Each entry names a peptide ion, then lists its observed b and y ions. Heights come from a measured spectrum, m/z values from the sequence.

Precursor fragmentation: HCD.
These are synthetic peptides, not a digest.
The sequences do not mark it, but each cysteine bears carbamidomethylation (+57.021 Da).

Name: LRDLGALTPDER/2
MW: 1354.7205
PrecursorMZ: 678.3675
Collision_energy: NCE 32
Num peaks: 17
175.119 17 y1
270.192 4 b2
304.162 100 y2
385.219 7 b3
516.241 5 y4
617.289 4 y5
621.826 2 y11++
626.362 2 b6
730.373 3 y6
739.446 4 b7
801.410 2 y7
840.494 8 b8
858.432 7 y8
971.516 7 y9
1052.573 65 b10
1086.543 9 y10
1181.616 5 b11

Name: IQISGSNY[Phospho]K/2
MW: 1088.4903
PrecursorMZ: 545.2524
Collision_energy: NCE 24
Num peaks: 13
242.150 72 b2
355.234 12 b3
368.139 2 y6++
390.142 1 y2
424.681 2 y7++
442.266 3 b4
488.710 9 y8++
504.185 2 y3
591.217 3 y4
648.239 13 y5
735.271 52 y6
848.355 100 y7
976.414 2 y8

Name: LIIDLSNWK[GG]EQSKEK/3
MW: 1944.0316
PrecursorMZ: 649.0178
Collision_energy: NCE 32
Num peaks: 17
147.113 12 y1
227.175 39 b2
404.250 6 y3
491.282 11 y4
588.804 6 y8++
619.341 10 y5
645.826 15 y9++
689.341 32 y10++
745.884 42 y11++
748.384 20 y6
803.397 50 y12++
859.939 100 y13++
916.481 11 y14++
990.521 28 y7
1176.601 17 y8
1290.644 9 y9
1377.676 13 y10

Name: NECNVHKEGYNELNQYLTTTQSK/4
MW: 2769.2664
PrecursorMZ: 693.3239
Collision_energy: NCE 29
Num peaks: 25
147.113 7 y1
234.145 7 y2
244.093 10 b2
333.177 4 y6++
362.203 4 y3
463.251 13 y4
492.205 6 b12+++
564.299 30 y5
567.914 12 b14+++
610.601 13 b15+++
616.262 4 b10++
617.235 6 b5
665.346 100 y6
673.283 7 b11++
736.332 4 b18+++
737.804 25 b12++
754.294 3 b6
778.430 68 y7
794.346 23 b13++
851.368 26 b14++
915.397 43 b15++
941.494 26 y8
996.929 13 b16++
1069.552 3 y9
1231.516 4 b10

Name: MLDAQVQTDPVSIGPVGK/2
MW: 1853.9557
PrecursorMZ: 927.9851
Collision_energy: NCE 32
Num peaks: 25
147.113 3 y1
204.134 24 y2
245.132 20 b2
303.203 2 y3
360.159 51 b3
400.255 31 y4
431.196 20 b4
457.277 99 y5
559.254 25 b5
570.361 23 y6
657.393 52 y7
658.323 19 b6
756.461 2 y8
786.381 4 b7
853.514 100 y9
887.429 3 b8
968.541 25 y10
1002.456 4 b9
1069.589 65 y11
1197.647 37 y12
1198.577 1 b11
1296.716 38 y13
1424.774 6 y14
1495.812 3 y15
1610.838 5 y16

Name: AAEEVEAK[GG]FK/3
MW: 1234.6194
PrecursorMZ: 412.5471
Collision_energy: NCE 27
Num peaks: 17
143.081 58 b2
147.113 23 y1
268.663 2 y3++
272.124 18 b3
294.181 58 y2
304.182 4 y4++
368.703 2 y5++
401.167 34 b4
418.237 6 y6++
500.235 14 b5
536.319 55 y3
582.798 2 y9++
607.356 100 y4
629.278 6 b6
736.399 83 y5
835.467 41 y6
964.510 18 y7

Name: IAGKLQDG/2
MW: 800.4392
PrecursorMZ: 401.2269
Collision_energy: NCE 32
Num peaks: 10
185.128 28 b2
191.066 8 y2
242.150 47 b3
319.125 30 y3
370.245 97 b4
432.209 20 y4
483.329 3 b5
560.304 18 y5
617.325 69 y6
688.362 100 y7

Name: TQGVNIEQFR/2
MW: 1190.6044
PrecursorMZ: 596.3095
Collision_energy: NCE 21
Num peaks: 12
230.114 79 b2
287.135 16 b3
322.187 5 y2
386.203 21 b4
450.246 11 y3
545.786 11 y9++
579.289 42 y4
613.330 11 b6
692.373 11 y5
806.416 47 y6
905.484 5 y7
962.505 100 y8

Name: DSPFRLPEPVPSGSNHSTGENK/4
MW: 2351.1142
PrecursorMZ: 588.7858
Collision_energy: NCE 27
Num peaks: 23
147.113 2 y1
203.066 6 b2
261.156 4 y2
405.518 20 y12+++
470.892 2 y14+++
471.738 2 b8++
515.731 2 y10++
520.264 6 b9++
546.257 1 y16+++
548.267 2 y5
559.247 5 y11++
569.798 3 b10++
607.773 100 y12++
635.299 2 y6
657.308 2 y13++
685.008 2 y19+++
705.834 8 y14++
716.373 4 b6
717.359 22 y20+++
942.468 12 b8
1117.487 1 y11
1138.589 4 b10
1214.540 5 y12

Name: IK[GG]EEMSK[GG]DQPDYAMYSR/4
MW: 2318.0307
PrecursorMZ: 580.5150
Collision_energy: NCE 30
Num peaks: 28
175.119 12 y1
213.111 3 y3++
243.140 3 b3++
262.151 16 y2
278.631 8 y4++
314.150 3 y5++
356.229 13 b2
425.214 74 y3
485.272 7 b3
501.721 7 y8++
537.766 3 b7++
556.255 100 y4
595.280 11 b8++
614.314 11 b4
627.292 61 y5
632.282 3 b14+++
659.309 23 b9++
745.355 15 b5
765.349 20 b11++
790.355 36 y6
832.387 6 b6
846.880 5 b12++
882.399 3 b13++
905.382 6 y7
1002.435 5 y8
1074.525 3 b7
1189.552 3 b8
1317.610 2 b9

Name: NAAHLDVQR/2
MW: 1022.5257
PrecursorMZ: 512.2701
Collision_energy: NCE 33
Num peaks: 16
175.119 29 y1
186.087 37 b2
257.124 13 b3
303.178 9 y2
384.212 89 y6++
394.183 20 b4
402.246 43 y3
419.730 39 y7++
455.249 16 y8++
507.267 7 b5
517.273 56 y4
622.294 7 b6
630.357 100 y5
767.416 78 y6
838.453 47 y7
849.421 8 b8

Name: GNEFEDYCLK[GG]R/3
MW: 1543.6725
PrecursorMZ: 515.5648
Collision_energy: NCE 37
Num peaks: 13
172.072 45 b2
175.119 46 y1
265.674 2 y3++
301.114 12 b3
345.689 7 y4++
417.257 55 y2
427.221 7 y5++
484.735 3 y6++
530.341 79 y3
690.372 100 y4
853.435 50 y5
968.462 51 y6
1097.504 22 y7

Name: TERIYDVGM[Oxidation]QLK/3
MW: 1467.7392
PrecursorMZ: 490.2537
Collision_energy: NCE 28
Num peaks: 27
147.113 6 y1
231.098 4 b2
250.645 2 b4++
260.197 3 y2
268.149 1 y4++
296.660 6 y5++
332.177 3 b5++
346.194 11 y6++
387.199 7 b3
388.255 5 y3
389.690 31 b6++
439.224 1 b7++
467.735 2 b8++
485.239 1 y8++
500.283 16 b4
535.291 11 y4
541.253 2 b9++
592.312 100 y5
619.832 15 y10++
663.346 10 b5
684.353 12 y11++
691.381 21 y6
778.373 93 b6
806.408 15 y7
877.441 6 b7
934.463 2 b8
969.471 1 y8